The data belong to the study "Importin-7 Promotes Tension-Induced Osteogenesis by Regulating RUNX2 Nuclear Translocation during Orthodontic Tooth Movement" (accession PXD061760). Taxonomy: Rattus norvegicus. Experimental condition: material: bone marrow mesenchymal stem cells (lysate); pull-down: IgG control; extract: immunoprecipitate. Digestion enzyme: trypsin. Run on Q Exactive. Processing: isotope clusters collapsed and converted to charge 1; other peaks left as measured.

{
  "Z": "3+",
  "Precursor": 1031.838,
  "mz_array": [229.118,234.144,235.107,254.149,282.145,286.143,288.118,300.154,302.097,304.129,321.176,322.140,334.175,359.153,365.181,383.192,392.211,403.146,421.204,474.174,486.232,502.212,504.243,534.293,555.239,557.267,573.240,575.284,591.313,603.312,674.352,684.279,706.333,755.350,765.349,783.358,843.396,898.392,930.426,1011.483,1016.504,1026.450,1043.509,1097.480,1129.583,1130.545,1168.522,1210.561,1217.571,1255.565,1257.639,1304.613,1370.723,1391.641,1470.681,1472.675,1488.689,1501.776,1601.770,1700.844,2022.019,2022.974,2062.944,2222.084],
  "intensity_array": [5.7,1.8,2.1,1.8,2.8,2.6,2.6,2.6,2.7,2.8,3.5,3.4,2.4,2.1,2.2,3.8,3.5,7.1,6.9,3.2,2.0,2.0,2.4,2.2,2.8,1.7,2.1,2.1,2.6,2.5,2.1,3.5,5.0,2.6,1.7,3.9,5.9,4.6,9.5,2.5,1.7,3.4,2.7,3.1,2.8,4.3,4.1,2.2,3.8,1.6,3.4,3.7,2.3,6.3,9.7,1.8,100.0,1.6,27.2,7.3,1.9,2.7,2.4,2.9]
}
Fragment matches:
- y2, 234.14
- y3, 321.18
- y4, 392.21
- y6, 591.31
- y7, 706.33
- y8, 843.40
- y9, 930.43
- y10, 1043.51
- y11, 1130.55
- y12, 1217.57
- y13, 1304.61
- y14, 1391.64
- y15, 1488.69
- y16, 1601.77
- y17, 1700.84
- y20++, 1011.48
- y22, 2222.08
- b2, 229.12
- b3, 300.15
- y11-NH3++, 557.27
- y15-H2O, 1470.68
- b3-H2O, 282.15
- b4-H2O, 383.19
- b7-H2O, 684.28
- b8-H2O, 783.36
- internal SF, 235.11
- internal TGE, 288.12
- internal GED, 302.10
- internal SSF-H2O, 304.13
- internal SSF, 322.14
- internal SFV, 334.18
- internal ATGE, 359.15
- internal TGED, 403.15
Putative peptide: EVATGEDVASLSSFVLPSSSSLSHDQAASSK
Certainty: 98%
PTMs: none
Molecular formula: C130H209N35O52
Explained intensity: 76%
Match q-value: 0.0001